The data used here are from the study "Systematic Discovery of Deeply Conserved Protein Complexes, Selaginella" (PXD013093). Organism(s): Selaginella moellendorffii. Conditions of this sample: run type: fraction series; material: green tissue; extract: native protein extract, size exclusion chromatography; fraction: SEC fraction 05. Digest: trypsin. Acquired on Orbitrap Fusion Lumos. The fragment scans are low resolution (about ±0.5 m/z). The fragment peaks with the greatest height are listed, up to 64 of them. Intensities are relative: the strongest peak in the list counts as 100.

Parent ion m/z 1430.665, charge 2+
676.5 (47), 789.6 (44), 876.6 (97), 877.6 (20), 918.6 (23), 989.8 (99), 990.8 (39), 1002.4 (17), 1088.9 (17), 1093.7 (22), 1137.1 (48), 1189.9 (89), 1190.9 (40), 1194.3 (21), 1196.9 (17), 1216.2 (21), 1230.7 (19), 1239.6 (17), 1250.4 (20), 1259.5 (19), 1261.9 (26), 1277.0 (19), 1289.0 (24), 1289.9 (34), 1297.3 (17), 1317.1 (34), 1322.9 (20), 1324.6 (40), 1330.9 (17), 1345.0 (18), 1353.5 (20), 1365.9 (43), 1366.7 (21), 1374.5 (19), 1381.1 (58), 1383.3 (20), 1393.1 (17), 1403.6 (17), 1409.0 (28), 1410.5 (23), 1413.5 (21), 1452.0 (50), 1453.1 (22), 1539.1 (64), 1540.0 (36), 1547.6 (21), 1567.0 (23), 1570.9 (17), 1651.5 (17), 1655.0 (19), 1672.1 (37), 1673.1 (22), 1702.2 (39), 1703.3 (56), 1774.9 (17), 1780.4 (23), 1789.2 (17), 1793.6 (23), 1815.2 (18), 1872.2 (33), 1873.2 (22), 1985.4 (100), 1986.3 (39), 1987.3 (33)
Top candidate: NDDEDAKEELYSYVTVAELPAEGFR
Confidence: 99%
Mods: none; Elemental formula: C125H186N30O47; Calculated mass: 2859.3087 Da; Intensity explained: 41%; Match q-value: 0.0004; Protein match: 60S ribosomal protein L31 (SELMODRAFT_138327, D8SF05); Residues: 86-110; Measured neutral mass: 2859.315 Da; Order not fixed by the main ion series: N1-E4, D5-E9, P20-R25
Identified fragments: y6 676.5; y7 789.6; y8 918.6; y9 989.8; y9 isotope 990.8; y10 1088.9; y11 1189.9; y11 isotope 1190.9; y21++ 1194.3; y12 1289.0; b11 1322.9; y13 1452.0; y13 isotope 1453.1; y14 1539.1; y14 isotope 1540.0; b14-NH3 1655.0; b14 1672.1; b14 isotope 1673.1; y15 1702.2; y16 1815.2; b16 1872.2; b16 isotope 1873.2